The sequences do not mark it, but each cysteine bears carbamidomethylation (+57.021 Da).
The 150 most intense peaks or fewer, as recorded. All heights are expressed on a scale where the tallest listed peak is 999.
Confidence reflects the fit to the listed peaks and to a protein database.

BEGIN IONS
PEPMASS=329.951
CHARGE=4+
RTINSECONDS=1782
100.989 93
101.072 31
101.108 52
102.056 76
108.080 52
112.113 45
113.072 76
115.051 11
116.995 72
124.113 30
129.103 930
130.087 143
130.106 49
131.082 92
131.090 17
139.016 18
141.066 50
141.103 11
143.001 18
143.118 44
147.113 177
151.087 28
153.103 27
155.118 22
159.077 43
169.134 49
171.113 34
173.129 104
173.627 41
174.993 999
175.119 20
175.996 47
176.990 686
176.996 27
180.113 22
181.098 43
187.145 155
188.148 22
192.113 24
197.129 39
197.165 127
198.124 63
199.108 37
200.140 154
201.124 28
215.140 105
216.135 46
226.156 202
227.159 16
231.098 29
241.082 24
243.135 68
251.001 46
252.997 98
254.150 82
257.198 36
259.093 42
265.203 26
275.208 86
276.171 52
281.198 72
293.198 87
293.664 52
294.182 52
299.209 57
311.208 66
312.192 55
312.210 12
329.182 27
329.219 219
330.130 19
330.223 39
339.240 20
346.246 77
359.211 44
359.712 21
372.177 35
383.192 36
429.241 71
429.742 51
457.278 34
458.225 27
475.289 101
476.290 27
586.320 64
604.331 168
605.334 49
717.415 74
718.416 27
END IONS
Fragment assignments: 101.11 = a1, 102.06 = immonium E, 129.10 = y1-H2O, 130.09 = y1-NH3, 130.11 = y1-H2O M+1, 131.09 = y1-NH3 M+1, 147.11 = y1, 173.63 = y3++, 198.12 = b2-H2O, 199.11 = b2-NH3, 216.14 = b2, 257.20 = y2-H2O, 275.21 = y2, 276.17 = y10++++, 293.66 = y5-H2O++, 311.21 = b3-H2O, 312.19 = b3-NH3, 312.21 = b3-H2O M+1, 329.18 = EAK internal, 330.13 = EEA internal, 346.25 = y3, 359.21 = y6++, 359.71 = y6++ M+1, 372.18 = LEE internal, 429.24 = y8-H2O++, 429.74 = y8-H2O++ M+1, 457.28 = y4-H2O, 458.23 = EEAK internal, 475.29 = y4, 476.29 = y4 M+1, 586.32 = y5-H2O, 604.33 = y5, 605.33 = y5 M+1, 717.42 = y6, 718.42 = y6 M+1
Candidate sequences:
* KSLLGTLEEAKK (high, 99%)
PTMs: none
Intensity explained: 38%
Bond coverage: 7 of 11
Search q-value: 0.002
Protein's organism: Equus caballus

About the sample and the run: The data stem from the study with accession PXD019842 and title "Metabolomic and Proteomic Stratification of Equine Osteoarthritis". The sample derives from Equus caballus. The sample: material: synovial fluid; extract: native (no depletion). The digesting enzyme was trypsin. Acquisition was done on Q Exactive.